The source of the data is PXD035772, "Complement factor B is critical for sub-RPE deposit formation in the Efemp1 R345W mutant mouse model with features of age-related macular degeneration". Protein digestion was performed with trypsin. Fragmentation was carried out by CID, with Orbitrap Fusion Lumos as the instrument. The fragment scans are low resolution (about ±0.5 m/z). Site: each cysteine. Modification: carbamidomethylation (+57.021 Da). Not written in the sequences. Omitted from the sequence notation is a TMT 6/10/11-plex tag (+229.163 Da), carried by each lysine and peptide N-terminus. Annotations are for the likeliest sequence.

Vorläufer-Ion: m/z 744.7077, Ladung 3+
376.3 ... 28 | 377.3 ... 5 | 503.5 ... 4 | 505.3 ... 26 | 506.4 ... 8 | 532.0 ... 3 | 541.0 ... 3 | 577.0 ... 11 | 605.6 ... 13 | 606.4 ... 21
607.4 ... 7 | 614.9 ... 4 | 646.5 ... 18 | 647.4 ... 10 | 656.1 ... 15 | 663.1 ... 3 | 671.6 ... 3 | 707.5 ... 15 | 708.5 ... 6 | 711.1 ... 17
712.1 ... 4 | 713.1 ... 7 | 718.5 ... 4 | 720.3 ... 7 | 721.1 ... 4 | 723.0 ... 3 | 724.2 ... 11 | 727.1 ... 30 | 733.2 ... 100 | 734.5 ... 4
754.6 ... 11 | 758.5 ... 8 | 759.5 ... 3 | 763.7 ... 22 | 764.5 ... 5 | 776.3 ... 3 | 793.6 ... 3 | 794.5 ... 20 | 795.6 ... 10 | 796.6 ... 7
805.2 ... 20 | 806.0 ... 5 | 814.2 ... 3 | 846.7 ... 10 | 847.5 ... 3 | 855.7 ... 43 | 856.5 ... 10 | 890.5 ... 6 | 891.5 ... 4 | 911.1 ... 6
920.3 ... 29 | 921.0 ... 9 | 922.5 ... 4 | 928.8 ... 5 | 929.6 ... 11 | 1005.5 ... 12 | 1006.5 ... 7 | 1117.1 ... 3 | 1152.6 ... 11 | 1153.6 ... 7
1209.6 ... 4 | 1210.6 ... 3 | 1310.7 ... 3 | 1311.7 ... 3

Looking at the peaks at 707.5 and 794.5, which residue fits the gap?
A residue mass of 87.0, that of serine (S), matches the observed gap of 87.0.

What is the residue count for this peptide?
The peptide is 16 residues long.

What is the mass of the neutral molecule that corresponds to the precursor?
From (m/z − 1.00728) × 3 we get 2231.101 Da.

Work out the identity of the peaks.
376.3 = y1; 505.3 = y2; 606.4 = y3; 707.5 = y4; 794.5 = y5; 922.5 = y6; 541.0 = y8++; 646.5 = b4; 890.5 = b6; 1005.5 = b7; 1152.6 = b8; 577.0 = b8++; 1209.6 = b9; 1310.7 = b10; 656.1 = b10++; 763.7 = b12++; 711.1 = b11-H2O++; 754.6 = b12-H2O++; 805.2 = b13-H2O++; 855.7 = b14-H2O++; 605.6 = b9++ or y9-H2O++; 377.3 = y1 isotope; 506.4 = y2 isotope; 607.4 = y3 isotope; 647.4 = b4 isotope; 708.5 = y4 isotope; 795.6 = y5 isotope; 891.5 = b6 isotope; 1006.5 = b7 isotope; 1153.6 = b8 isotope; 1311.7 = b10 isotope

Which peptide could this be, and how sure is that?
ASEEPFDFGTQSTTEK
Assignment confidence: very strong